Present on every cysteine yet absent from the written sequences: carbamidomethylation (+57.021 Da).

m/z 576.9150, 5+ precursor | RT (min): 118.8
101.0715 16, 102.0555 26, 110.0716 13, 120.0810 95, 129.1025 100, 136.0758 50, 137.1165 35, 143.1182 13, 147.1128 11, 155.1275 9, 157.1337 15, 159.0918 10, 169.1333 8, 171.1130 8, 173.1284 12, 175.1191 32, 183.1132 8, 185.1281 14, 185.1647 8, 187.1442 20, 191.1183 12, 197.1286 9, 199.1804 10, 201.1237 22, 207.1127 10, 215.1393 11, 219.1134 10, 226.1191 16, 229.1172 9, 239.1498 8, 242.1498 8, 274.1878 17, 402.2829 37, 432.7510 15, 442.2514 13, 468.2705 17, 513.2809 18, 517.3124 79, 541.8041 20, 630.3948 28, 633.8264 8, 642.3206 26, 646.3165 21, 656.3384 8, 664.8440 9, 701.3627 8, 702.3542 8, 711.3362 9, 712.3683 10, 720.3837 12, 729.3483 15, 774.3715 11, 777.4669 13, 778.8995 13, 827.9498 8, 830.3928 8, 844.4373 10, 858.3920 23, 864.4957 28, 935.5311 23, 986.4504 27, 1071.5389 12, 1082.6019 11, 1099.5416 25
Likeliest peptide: VRQEESEQIKTLN(+0.98)NKFASFIDKVR (prob. 80%); alternatively VRQEESEQIKTLNN(+0.98)KFASFIDKVR (prob. 15%)
Organism: Homo sapiens | Neutral mass: 2879.539 Da
Marked peaks for the leading candidate:
| m/z | ion |
|---|---|
| 101.0715 | immonium Q |
| 102.0555 | immonium E |
| 120.0810 | b2-17(2+) |
| 175.1191 | y1 |
| 187.1442 | internal TL-28 |
| 191.1183 | internal FA-28 |
| 197.1286 | internal TL-18 |
| 201.1237 | internal LN(+0.98)-28 |
| 215.1393 | internal TL |
| 219.1134 | internal FA |
| 229.1172 | internal LN(+0.98) |
| 239.1498 | b2-17 |
| 242.1498 | internal QI |
| 274.1878 | y2 |
| 402.2829 | y3 |
| 432.7510 | y7(2+) |
| 442.2514 | y11(3+) |
| 468.2705 | y8(2+) |
| 513.2809 | b4 |
| 517.3124 | y4 |
| 541.8041 | y9(2+) |
| 630.3948 | y5 |
| 642.3206 | b5 |
| 664.8440 | b11(2+) |
| 701.3627 | a6 |
| 711.3362 | b6-18 |
| 720.3837 | y12(2+) |
| 729.3483 | b6 |
| 777.4669 | y6 |
| 778.8995 | b13(2+) |
| 858.3920 | b7 |
| 864.4957 | y7 |
| 935.5311 | y8 |
| 986.4504 | b8 |
| 1071.5389 | a9 |
| 1082.6019 | y9 |
| 1099.5416 | b9 |

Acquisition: The biological material was derived from Homo sapiens. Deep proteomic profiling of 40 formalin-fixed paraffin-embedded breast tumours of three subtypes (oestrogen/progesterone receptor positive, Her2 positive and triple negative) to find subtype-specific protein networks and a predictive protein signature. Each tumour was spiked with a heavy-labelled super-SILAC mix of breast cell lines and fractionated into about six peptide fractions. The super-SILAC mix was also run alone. Conditions of this sample: material: breast tumour tissue (FFPE) spiked with super-SILAC mix. The sample was digested using trypsin. Fragmentation was carried out by HCD.